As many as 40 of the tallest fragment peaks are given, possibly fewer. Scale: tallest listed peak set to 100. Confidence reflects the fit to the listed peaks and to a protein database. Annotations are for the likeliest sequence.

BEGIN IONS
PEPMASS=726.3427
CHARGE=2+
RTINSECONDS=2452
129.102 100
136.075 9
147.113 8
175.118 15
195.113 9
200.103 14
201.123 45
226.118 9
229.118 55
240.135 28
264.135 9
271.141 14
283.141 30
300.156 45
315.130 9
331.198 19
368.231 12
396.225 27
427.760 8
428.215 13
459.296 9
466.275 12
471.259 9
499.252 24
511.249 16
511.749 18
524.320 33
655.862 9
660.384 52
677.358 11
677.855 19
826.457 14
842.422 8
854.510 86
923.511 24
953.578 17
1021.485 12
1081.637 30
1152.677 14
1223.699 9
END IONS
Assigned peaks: 175.118 is y1+ +R | 466.275 is y4+ +PPP | 660.384 is y6+ +PP | 1021.485 is y9+ +PPS[+79.9663] | 511.249 is y9++ | 826.457 is y8-H3PO4+ | 923.511 is y9-H3PO4+ | 677.358 is prec-H3PO4++ | 511.749 is y9++ isotope
Possible peptides:
#1 [+42.0106]-MEKPPS[+79.9663]PPPPPR (very likely)
Modifications: acetylation on the N-terminus and phosphorylation on S6 | Formula: C62H99N16O20PS | Theoretical neutral mass: 1450.6680 Da | Mass error: +2.0 ppm | Explained intensity: 19% | Bond coverage: 4 of 11 | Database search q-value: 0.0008 | Protein: Thioredoxin reductase 3 (Txnrd3, Q99MD6) | Protein positions: 1-12 | Protein's organism: Mus musculus | Residues whose order the peaks leave open: M1-K3, P4-S6
Probable second peptide in the scan: DLAAGAVPANLKPSK, 2+, precursor 726.42. Ions: 147.113 is y1+ | 229.118 is b2+ | 300.156 is b3+ | 331.198 is y3+ | 428.215 is b5+ | 499.252 is b6+ | 854.510 is y8+ | 953.578 is y9+ | 1081.637 is y11+ | 1152.677 is y12+

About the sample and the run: Species of origin: Mus musculus. Recorded for this sample: strain: C57; material: sensorimotor cortex homogenate; treatment: monomeric alpha-synuclein (control); time: 3 months post-injection; extract: phosphopeptide enrichment (PolyMAC). Digestion: trypsin. The fragmentation method was HCD, and the measurements were made on Orbitrap Fusion Lumos.